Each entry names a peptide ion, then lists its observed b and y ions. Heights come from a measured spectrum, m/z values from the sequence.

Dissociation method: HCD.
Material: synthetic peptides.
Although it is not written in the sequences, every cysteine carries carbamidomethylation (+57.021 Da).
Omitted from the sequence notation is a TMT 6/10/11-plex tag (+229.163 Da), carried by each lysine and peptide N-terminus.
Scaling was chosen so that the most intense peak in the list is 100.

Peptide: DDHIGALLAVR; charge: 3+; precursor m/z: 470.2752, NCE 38
175.12 ... 22 <y1>
274.19 ... 4 <y2>
299.15 ... 31 <b3^2>
345.20 ... 6 <b1>
345.22 ... 7 <y3>
355.69 ... 4 <b4^2>
384.20 ... 23 <b5^2>
419.72 ... 14 <b6^2>
458.31 ... 18 <y4>
460.22 ... 100 <b2>
476.26 ... 2 <b7^2>
571.39 ... 11 <y5>
597.28 ... 58 <b3>
642.43 ... 10 <y6>
699.45 ... 58 <y7>
767.39 ... 1 <b5>
812.54 ... 7 <y8>

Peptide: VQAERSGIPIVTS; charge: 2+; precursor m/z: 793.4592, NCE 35
207.10 ... 25 <y2>
306.17 ... 6 <y3>
329.24 ... 30 <b1>
450.76 ... 2 <b6^2>
457.30 ... 13 <b2>
465.27 ... 2 <y9^2>
479.27 ... 15 <b7^2>
516.30 ... 19 <y5>
528.33 ... 7 <b3>
535.81 ... 34 <b8^2>
584.34 ... 63 <b9^2>
629.39 ... 2 <y6>
640.88 ... 100 <b10^2>
657.38 ... 9 <b4>
690.41 ... 72 <b11^2>
740.94 ... 26 <b12^2>
813.48 ... 3 <b5>
929.54 ... 6 <y9>
957.53 ... 5 <b7>
1058.58 ... 1 <y10>
1070.62 ... 23 <b8>
1129.62 ... 5 <y11>
1167.67 ... 1 <b9>
1257.68 ... 12 <y12>
1280.75 ... 9 <b10>
1379.82 ... 3 <b11>

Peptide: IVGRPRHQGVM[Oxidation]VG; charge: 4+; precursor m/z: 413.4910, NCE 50
175.11 ... 23 <y2>
303.54 ... 10 <b6^3>
328.23 ... 41 <b4^2>
343.25 ... 100 <b1>
349.22 ... 96 <b7^3>
391.91 ... 71 <b8^3>
410.92 ... 47 <b9^3>
442.32 ... 51 <b2>
454.80 ... 57 <b6^2>
499.34 ... 30 <b3>
523.33 ... 33 <b7^2>
587.36 ... 25 <b8^2>
615.87 ... 14 <b9^2>
752.50 ... 6 <b5>

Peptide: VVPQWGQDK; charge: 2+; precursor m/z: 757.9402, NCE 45
329.24 ... 100 <b1>
376.28 ... 39 <y1>
428.31 ... 30 <b2>
491.30 ... 9 <y2>
525.36 ... 1 <b3>
619.36 ... 5 <y3>
653.42 ... 4 <b4>
676.38 ... 16 <y4>
862.46 ... 13 <y5>
990.52 ... 2 <y6>
1087.57 ... 9 <y7>

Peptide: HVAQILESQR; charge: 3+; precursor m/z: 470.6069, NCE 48
175.12 ... 28 <y1>
184.12 ... 13 <b1^2>
233.65 ... 10 <b2^2>
269.17 ... 6 <b3^2>
303.18 ... 3 <y2>
333.20 ... 2 <b4^2>
367.23 ... 100 <b1>
390.21 ... 14 <y3>
466.30 ... 26 <b2>
519.25 ... 9 <y4>
537.33 ... 18 <b3>
632.34 ... 8 <y5>
665.39 ... 5 <b4>
745.42 ... 2 <y6>